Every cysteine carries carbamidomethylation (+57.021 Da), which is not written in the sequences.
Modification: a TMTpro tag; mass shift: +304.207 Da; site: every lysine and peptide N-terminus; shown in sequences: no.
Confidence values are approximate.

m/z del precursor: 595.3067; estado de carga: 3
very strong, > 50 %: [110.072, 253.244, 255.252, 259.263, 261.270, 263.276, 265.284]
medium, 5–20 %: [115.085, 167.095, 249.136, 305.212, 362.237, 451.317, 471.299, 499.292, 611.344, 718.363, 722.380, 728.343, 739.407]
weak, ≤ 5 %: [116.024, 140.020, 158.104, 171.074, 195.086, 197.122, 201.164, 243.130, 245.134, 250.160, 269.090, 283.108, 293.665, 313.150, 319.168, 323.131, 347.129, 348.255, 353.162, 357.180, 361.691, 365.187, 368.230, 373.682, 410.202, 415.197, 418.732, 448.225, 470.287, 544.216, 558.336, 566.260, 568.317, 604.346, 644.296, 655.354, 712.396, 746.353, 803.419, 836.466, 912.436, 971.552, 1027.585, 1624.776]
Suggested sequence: GHSCTTPQCK
Probability correct: 99%
Error: -1.1 ppm
Matched peaks: [(110.072, "imm H"), (293.665, "b3(2+)"), (305.212, "cleaved tag"), (361.691, "y3-NH3(2+)"), (362.237, "b1"), (373.682, "b4(2+)"), (415.197, "b5-H2O(2+)"), (418.732, "y4(2+)"), (451.317, "y1"), (471.299, "a2"), (499.292, "b2"), (558.336, "a3"), (568.317, "b3-H2O"), (611.344, "y2"), (718.363, "a4"), (722.380, "y3-NH3"), (728.343, "b4-H2O"), (739.407, "y3"), (746.353, "b4"), (836.466, "y4")]

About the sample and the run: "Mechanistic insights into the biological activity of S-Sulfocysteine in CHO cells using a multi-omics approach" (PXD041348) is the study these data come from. The analysed material came from Cricetulus griseus. Sample details: run type: fraction series; strain: CHO-K1 GS; material: cells; extract: tryptic peptides, high pH reversed-phase fraction; fraction: fraction 3. The peptides result from digestion with trypsin. Instrument of acquisition: timsTOF Pro.